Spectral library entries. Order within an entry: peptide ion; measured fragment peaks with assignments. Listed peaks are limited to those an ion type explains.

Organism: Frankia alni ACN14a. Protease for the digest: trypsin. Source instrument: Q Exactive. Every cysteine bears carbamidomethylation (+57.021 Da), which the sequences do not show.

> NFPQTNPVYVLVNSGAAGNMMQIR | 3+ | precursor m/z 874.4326
226.119/21 <PQ internal>,
234.124/64 <a2>,
262.118/22 <b2>,
288.203/15 <y2>,
416.262/15 <y3>,
441.210/30 <PQTN internal>,
547.302/24 <y4>,
637.332/22 <PQTNPV internal>,
678.343/17 <y5>,
792.386/19 <y6>,
849.408/100 <y7>,
898.444/18 <b8>,
920.446/79 <y8>,
991.482/31 <y9>,
1048.503/67 <y10>,
1061.505/17 <b9>,
1135.536/41 <y11>,
1160.575/20 <b10>,
1232.554/23 <y12-NH3>,
1249.579/80 <y12>,
1348.645/24 <y13>
Estimated confidence: 0.90